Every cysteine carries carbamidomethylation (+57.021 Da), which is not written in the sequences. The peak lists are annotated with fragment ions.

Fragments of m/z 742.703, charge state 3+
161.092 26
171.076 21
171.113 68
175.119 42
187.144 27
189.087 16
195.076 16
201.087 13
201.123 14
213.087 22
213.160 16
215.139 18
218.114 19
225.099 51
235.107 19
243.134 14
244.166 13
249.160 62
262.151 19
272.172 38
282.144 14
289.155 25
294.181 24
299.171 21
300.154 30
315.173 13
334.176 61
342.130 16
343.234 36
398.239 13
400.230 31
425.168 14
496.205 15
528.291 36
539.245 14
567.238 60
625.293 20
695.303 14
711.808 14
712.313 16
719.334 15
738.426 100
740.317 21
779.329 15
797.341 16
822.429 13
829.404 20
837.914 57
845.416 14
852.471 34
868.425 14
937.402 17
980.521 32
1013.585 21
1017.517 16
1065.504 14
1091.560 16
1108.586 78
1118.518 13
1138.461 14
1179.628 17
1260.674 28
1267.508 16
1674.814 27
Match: no reliable match

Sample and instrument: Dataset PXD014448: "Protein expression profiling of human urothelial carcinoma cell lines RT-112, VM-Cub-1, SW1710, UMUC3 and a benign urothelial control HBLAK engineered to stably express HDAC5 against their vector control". Sample organism: Homo sapiens. The study examines how stable lentiviral overexpression of HDAC5 changes the proteome of four urothelial carcinoma cell lines (RT112, VM-Cub-1, SW1710, UM-UC-3), each compared with its vector-only control. A benign immortalized urothelial cell line (HBLAK) with vector only was included as a non-cancerous reference. Recorded for this sample: strain: VM-CUB-1; material: cultured cells; genotype: empty vector control; health: urothelial carcinoma; medium: DMEM GlutaMAX with 10% fetal calf serum. Proteolysis was carried out with trypsin. Instrument: Q Exactive, HCD.